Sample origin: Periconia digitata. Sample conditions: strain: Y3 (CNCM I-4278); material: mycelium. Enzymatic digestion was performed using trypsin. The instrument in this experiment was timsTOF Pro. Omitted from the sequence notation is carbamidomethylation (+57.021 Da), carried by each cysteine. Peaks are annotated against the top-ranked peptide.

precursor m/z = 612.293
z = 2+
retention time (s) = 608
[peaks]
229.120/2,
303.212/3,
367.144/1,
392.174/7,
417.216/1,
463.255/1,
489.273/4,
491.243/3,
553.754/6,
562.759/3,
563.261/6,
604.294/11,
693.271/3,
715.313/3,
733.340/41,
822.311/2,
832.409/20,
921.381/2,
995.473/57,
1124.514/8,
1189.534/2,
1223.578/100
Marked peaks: 303.212 [y2 +KR]; 489.273 [y4 +AD]; 604.294 [y5 +D]; 733.340 [y6 +E]; 832.409 [y7 +V]; 995.473 [y8 +Y]; 1124.514 [y9 +E]; 562.759 [y9++]; 229.120 [b2 +VE]; 392.174 [b3 +Y]; 491.243 [b4 +V]; 921.381 [b8]; 553.754 [y9-H2O++]; 1223.578 [precursor]
Proposed peptides:
1. VEYVEDADKR [99%]
Chemical formula: C52H82N14O20; Monoisotopic mass: 1222.5830 Da; Share of listed intensity explained: 93%; Cleavages seen: 7 of 9; Protein: ATP-dependent RNA helicase DED1 (PDIGIT_LOCUS14966, A0A9W4XX18)